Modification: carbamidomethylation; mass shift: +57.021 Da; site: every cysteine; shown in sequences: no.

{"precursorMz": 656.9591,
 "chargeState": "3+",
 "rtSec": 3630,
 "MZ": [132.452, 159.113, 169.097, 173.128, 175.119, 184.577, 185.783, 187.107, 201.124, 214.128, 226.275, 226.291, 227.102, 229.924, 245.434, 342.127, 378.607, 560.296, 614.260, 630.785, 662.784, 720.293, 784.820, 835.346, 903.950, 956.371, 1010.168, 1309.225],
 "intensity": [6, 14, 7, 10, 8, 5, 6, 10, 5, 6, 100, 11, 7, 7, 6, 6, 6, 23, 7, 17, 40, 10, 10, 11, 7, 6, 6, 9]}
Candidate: VSLTEDPEFEM(ox)DPCKR - very high
Modified residues: oxidation on M11
Formula: C82H129N21O31S2
Calculated monoisotopic mass: 1967.8605 Da
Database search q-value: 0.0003
Residues whose order the peaks leave open: V1-S2, E8-D12, P13-K15
Identified fragments: a2 = 159.113, b2-H2O = 169.097, y1 = 175.119, b2 = 187.107, int EDP = 342.127, y4 = 560.296, y9^2+ = 614.260, y10-CH4SO^2+ = 630.785, y10^2+ = 662.784, y11^2+ = 720.293, y12^2+ = 784.820, y13^2+ = 835.346

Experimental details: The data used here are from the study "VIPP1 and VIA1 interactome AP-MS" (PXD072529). Species listed for the study: Synechocystis sp. PCC 6803 and Chlamydomonas reinhardtii. Experimental condition: extract: co-immunoprecipitation eluate, in-gel trypsin digest. enzyme=trypsin. Fragmentation: HCD.